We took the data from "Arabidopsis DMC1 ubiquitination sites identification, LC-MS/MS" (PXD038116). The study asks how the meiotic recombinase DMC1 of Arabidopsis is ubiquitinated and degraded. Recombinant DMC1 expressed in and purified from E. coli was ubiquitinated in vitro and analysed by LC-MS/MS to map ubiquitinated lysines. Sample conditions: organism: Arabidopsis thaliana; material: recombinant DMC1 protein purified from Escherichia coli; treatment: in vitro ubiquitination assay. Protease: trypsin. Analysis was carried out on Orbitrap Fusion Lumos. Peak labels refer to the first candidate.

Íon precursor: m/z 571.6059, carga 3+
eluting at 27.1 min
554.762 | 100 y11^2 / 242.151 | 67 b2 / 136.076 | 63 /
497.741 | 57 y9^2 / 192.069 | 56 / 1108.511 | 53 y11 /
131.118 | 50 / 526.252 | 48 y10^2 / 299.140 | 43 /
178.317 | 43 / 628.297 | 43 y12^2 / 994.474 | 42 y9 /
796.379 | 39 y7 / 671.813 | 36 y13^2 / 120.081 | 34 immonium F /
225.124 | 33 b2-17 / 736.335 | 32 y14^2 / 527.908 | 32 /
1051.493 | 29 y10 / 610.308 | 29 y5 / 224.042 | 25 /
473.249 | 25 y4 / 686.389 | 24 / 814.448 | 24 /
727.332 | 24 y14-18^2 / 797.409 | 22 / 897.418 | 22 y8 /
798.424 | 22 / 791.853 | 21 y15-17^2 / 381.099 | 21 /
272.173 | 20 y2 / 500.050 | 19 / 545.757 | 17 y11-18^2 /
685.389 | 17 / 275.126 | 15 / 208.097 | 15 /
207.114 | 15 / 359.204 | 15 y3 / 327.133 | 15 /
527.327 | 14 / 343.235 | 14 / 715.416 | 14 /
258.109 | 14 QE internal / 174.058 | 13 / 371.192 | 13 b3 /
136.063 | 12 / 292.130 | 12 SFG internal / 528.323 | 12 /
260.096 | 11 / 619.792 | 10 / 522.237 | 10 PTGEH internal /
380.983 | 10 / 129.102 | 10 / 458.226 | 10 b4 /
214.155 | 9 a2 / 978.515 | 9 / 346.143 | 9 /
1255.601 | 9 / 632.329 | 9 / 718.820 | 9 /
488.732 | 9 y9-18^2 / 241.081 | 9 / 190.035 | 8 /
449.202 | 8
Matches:
  LQESFGGPTGEHNSPR 0.99
Formula: C72H109N23O26; Theoretical neutral mass: 1711.7914 Da; Matched intensity: 55%; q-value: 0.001; Cleavage: one end was not made by the enzyme; Order not fixed by the main ion series: L1-Q2, G10-E11, P15-R16